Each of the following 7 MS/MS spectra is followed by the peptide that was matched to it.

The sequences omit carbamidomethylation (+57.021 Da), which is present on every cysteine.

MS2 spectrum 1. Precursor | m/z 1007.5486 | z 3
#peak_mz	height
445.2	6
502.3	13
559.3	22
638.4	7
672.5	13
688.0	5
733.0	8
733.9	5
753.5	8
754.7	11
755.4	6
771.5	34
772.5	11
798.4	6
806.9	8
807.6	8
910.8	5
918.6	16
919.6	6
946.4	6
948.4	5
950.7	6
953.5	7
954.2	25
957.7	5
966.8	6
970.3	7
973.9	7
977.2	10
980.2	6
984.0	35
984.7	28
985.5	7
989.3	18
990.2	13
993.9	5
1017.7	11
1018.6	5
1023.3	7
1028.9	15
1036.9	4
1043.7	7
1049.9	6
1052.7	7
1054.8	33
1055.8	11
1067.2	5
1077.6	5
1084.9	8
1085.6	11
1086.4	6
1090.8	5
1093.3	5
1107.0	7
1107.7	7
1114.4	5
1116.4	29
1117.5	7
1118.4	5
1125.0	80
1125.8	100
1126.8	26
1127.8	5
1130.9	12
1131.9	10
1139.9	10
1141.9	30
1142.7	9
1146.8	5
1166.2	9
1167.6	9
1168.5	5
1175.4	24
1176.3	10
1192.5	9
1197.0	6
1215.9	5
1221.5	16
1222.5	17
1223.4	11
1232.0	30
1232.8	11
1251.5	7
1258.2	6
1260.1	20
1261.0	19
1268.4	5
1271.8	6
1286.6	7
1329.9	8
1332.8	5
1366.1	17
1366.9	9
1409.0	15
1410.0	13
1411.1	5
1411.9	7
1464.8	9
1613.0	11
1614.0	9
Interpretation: KSEEIALPSVPGSLPADAQIVFVLGGPGSGK (prob. 99%)
Peak identities:
  445.2 y5+
  502.3 y6+
  559.3 y7+
  672.5 y8+
  771.5 y9+ or b7+
  806.9 y17++
  918.6 y10+
  919.6 y10+ 13C
  984.0 y21++
  1017.7 y11+
  1018.6 y11+ 13C
  1054.8 b10+
  1055.8 b10+ 13C
  1125.8 y24++ or b22++
  1130.9 y12+
  1131.9 y12+ 13C
  1166.2 b23-H2O++
  1175.4 b23++
  1232.0 b24++
  1260.1 b25++
  1329.9 y14+
  1366.1 b28++
  1613.0 y17+
  1614.0 y17+ 13C

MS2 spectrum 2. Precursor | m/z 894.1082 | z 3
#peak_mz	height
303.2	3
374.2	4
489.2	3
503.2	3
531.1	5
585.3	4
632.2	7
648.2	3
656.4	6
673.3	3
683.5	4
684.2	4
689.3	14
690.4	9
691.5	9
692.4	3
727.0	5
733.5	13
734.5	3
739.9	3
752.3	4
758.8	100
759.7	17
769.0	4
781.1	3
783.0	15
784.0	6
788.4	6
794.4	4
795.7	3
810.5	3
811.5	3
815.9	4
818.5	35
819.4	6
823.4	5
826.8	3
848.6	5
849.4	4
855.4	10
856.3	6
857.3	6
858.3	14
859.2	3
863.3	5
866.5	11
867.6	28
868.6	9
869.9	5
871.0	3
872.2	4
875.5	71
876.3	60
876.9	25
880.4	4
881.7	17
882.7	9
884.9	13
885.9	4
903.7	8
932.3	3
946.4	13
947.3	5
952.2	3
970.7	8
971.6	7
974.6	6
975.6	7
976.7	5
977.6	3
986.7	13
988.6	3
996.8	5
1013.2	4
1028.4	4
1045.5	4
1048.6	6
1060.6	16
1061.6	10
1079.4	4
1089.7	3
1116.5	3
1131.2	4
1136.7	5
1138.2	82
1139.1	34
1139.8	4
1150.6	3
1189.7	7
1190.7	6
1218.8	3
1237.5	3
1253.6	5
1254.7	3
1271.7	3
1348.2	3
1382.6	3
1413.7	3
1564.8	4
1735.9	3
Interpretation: VAEADVAAQDPAVEVVAVAGEGEEAGAR (prob. 99%)
Peak identities:
  303.2 y3+
  374.2 y4+
  503.2 y5+
  585.3 b6+
  632.2 y6+
  656.4 b7+
  689.3 y7+
  733.5 b15++
  783.0 b16++
  818.5 b17++ or y8+
  855.4 b9+
  856.3 b9+ 13C
  858.3 y9-NH3+
  859.2 y9-NH3+ 13C
  875.5 y9+
  903.7 b19++
  946.4 y10+
  947.3 y10+ 13C
  1028.4 y11-NH3+
  1045.5 y11+
  1048.6 y22++
  1116.5 y12+
  1138.2 b12+
  1139.1 b12+ 13C
  1189.7 b25++
  1237.5 b13+
  1253.6 b27++
  1564.8 b16+

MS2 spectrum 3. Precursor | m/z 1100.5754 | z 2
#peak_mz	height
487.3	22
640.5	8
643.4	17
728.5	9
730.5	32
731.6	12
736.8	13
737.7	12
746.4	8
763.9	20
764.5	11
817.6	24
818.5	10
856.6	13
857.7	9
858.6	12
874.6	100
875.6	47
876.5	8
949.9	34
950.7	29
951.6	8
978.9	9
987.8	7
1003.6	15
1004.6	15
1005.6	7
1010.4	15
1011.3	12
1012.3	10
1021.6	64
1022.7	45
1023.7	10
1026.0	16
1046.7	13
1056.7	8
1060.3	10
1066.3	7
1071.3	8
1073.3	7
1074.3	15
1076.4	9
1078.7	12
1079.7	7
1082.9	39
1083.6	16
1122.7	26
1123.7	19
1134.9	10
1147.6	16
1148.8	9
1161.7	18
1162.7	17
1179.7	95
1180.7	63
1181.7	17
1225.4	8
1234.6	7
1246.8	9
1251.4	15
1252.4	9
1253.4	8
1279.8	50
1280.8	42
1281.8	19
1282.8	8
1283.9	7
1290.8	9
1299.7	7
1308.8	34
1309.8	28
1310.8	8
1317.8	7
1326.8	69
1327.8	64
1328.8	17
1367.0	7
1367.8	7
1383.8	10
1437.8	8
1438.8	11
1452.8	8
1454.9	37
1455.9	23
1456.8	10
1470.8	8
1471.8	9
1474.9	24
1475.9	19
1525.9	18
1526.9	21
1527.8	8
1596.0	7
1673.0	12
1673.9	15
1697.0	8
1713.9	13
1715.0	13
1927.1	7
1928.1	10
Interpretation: LLTAEFAQFGTFGSSGVNVVR (prob. 99%)
Peak identities:
  487.3 y4+
  643.4 y6+
  728.5 b7-H2O+
  730.5 y7+
  731.6 y7+ 13C
  746.4 b7+
  817.6 y8+
  818.5 y8+ 13C
  856.6 b8-H2O+ or y9-H2O+
  874.6 y9+ or b8+
  987.8 y19++
  1003.6 b9-H2O+ or y10-H2O+
  1004.6 b9-NH3+ or y10-NH3+
  1021.6 y10+ or b9+
  1078.7 b10+
  1079.7 b10+ 13C
  1122.7 y11+
  1123.7 y11+ 13C
  1161.7 b11-H2O+ or y12-H2O+
  1179.7 y12+
  1180.7 y12+ 13C
  1308.8 b12-H2O+
  1326.8 y13+
  1327.8 y13+ 13C
  1383.8 b13+
  1437.8 y14-NH3+
  1452.8 b14-H2O+
  1454.9 y14+
  1455.9 y14+ 13C
  1470.8 b14+
  1525.9 y15+
  1526.9 y15+ 13C
  1673.0 y16+
  1673.9 y16+ 13C
  1697.0 b17-NH3+
  1713.9 b17+
  1715.0 b17+ 13C
  1927.1 b19+
  1928.1 b19+ 13C

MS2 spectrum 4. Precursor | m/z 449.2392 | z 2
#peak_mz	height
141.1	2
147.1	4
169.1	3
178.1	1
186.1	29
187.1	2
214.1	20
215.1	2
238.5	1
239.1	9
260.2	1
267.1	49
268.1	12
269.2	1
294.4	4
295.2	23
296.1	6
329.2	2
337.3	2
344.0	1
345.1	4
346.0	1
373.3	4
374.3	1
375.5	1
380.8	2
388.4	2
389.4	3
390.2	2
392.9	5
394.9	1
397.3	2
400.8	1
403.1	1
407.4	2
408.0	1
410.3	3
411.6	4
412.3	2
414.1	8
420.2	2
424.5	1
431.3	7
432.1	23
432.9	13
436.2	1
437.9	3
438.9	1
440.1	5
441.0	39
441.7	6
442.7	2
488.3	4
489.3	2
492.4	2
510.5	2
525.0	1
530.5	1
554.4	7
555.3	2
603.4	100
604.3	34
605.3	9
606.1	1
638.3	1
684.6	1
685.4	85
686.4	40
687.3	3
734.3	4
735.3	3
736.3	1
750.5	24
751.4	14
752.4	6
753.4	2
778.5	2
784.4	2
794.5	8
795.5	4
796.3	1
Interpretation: FFDDLLK (prob. 99%)
Peak identities:
  147.1 y1+
  267.1 a2+
  295.2 b2+
  373.3 y3+
  374.3 y3+ 13C
  410.3 b3+
  488.3 y4+
  603.4 y5+
  604.3 y5+ 13C
  750.5 y6+

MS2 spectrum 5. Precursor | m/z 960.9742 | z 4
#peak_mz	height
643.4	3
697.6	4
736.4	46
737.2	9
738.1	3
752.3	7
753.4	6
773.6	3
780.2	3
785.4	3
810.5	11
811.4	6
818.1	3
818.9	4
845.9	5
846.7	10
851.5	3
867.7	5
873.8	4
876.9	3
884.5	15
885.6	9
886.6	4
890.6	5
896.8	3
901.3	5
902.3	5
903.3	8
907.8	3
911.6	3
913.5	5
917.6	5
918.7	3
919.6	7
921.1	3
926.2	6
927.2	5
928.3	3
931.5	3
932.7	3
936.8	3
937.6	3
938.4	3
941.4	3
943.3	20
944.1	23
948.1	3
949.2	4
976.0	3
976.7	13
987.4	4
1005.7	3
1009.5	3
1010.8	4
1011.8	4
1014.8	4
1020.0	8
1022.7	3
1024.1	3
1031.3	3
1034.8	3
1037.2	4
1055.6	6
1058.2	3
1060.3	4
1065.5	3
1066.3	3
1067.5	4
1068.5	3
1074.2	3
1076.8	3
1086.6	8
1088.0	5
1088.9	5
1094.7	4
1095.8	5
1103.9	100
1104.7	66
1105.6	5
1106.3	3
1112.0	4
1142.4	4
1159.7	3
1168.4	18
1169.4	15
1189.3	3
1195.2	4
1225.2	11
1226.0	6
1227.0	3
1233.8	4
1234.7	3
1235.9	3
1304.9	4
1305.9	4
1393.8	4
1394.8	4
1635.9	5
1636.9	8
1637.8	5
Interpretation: LIGMQELVSDFCLEPSAFLANLQEAGHAGVGANEPR (prob. 90%)
Peak identities:
  643.4 y6+
  736.4 y22+++
  785.4 b7+
  810.5 y16++
  884.5 b8+
  885.6 b8+ 13C
  1086.6 b10+
  1103.9 y22++
  1168.4 y23++ or b21++
  1233.8 b11+
  1234.7 b11+ 13C
  1393.8 b12+
  1394.8 b12+ 13C

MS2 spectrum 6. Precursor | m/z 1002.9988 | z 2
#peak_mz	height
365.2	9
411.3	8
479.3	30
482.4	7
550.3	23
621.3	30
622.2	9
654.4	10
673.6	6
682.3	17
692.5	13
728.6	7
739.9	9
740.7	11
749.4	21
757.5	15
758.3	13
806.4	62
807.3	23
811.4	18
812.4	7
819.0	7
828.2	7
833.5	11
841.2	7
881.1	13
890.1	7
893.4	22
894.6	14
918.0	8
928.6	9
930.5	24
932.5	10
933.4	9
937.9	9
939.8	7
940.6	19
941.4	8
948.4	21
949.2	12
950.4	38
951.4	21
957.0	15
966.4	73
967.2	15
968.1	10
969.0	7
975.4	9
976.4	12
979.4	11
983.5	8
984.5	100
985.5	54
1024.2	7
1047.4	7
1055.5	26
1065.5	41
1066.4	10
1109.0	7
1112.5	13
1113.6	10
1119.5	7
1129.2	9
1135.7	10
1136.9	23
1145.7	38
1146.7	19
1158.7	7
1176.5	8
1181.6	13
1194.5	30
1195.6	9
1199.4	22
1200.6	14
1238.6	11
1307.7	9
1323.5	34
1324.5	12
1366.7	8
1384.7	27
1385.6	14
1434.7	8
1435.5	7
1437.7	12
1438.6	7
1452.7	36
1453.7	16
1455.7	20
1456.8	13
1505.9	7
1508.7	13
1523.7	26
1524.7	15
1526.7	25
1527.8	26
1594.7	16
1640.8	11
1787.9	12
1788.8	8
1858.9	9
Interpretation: LLLAAAEEEDGSGGAAANFAK (prob. 99%)
Peak identities:
  365.2 y3+
  411.3 b4+
  479.3 y4+
  482.4 b5+
  550.3 y5+
  621.3 y6+
  622.2 y6+ 13C
  654.4 a7+
  682.3 b7+
  749.4 y8+
  806.4 y9+
  807.3 y9+ 13C
  811.4 b8+
  812.4 b8+ 13C
  833.5 y18++
  890.1 y19++
  893.4 y10+
  894.6 y10+ 13C
  940.6 b9+
  941.4 b9+ 13C
  950.4 y11+
  951.4 y11+ 13C
  1047.4 y12-H2O+
  1055.5 b10+
  1065.5 y12+
  1066.4 y12+ 13C
  1112.5 b11+
  1113.6 b11+ 13C
  1176.5 y13-H2O+
  1181.6 b12-H2O+
  1194.5 y13+
  1195.6 y13+ 13C
  1199.4 b12+
  1200.6 b12+ 13C
  1238.6 b13-H2O+
  1323.5 y14+
  1324.5 y14+ 13C
  1366.7 b15-H2O+
  1384.7 b15+
  1385.6 b15+ 13C
  1437.7 b16-H2O+
  1438.6 b16-H2O+ 13C
  1452.7 y15+
  1453.7 y15+ 13C
  1455.7 b16+
  1456.8 b16+ 13C
  1508.7 b17-H2O+
  1523.7 y16+
  1524.7 y16+ 13C
  1526.7 b17+
  1527.8 b17+ 13C
  1594.7 y17+
  1640.8 b18+
  1787.9 b19+
  1788.8 b19+ 13C
  1858.9 b20+

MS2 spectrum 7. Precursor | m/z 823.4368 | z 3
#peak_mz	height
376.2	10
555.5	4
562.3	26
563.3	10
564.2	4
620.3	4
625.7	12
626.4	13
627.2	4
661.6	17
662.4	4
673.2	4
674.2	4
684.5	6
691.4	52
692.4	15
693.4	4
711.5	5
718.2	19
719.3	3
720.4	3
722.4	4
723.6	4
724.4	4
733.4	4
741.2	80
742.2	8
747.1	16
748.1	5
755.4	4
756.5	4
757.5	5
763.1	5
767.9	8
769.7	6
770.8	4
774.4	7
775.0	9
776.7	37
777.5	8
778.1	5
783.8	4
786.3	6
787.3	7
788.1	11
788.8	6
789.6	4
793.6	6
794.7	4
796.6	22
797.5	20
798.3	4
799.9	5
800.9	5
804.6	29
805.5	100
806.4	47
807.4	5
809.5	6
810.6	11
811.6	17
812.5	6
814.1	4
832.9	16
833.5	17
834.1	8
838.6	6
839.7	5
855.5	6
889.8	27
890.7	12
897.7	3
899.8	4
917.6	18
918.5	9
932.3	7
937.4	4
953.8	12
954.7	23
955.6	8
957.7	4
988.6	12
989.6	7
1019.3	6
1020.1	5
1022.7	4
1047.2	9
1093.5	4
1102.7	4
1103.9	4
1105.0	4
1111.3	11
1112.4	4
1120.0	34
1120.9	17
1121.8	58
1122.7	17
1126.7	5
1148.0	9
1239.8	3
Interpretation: MVPNENAVVTALQLAILEWNSR (prob. 99%)
Peak identities:
  376.2 y3+
  562.3 y4+
  563.3 y4+ 13C
  691.4 y5+
  692.4 y5+ 13C
  741.2 b14++
  756.5 b7+
  776.7 b15++
  804.6 y6+
  832.9 b16++
  855.5 b8+
  889.8 b17++
  917.6 y7+
  918.5 y7+ 13C
  988.6 y8+
  989.6 y8+ 13C
  1047.2 b19++
  1120.0 y20++
  1126.7 b11+
  1148.0 b21++
  1239.8 b12+

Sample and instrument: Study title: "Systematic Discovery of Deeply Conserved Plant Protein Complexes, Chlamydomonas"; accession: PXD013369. Sample source (organism): Chlamydomonas reinhardtii. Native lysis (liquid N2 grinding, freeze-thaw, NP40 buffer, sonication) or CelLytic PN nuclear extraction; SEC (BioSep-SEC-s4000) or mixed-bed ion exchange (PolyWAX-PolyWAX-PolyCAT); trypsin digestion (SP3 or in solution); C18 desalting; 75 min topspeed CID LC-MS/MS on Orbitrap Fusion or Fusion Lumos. Protein cleavage by trypsin. Fragments were measured at unit resolution, so match them within 0.5 m/z.